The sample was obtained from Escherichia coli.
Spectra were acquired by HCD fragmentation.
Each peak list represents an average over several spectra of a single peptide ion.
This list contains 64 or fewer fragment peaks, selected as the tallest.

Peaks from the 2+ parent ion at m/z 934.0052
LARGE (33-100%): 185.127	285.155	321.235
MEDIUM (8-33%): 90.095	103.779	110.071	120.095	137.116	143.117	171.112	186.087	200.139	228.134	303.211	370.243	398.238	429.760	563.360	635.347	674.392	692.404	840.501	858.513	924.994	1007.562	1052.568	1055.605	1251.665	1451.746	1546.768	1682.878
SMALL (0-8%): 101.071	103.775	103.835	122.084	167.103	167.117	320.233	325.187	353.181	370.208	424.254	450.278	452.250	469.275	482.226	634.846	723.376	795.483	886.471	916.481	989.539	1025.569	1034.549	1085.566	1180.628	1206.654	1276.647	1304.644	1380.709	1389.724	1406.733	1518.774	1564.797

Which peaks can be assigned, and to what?
ion	m/z
immonium Q	101.071
a2	143.117
b2	171.112
b3	285.155
y2	303.211
int ANLA	370.208
a4	370.243
b4	398.238
b5-NH3	452.250
b5	469.275
y10++	635.347
y6-H2O	840.501
y6	858.513
parent-H2O++	924.994
y10-H2O	1251.665
b12-H2O	1304.644
y11-H2O	1380.709
y12-H2O	1451.746
b14-H2O	1546.768
b14	1564.797

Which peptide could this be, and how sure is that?
- VANLAEAQPDR(me2)EIEKR (confident, 99%)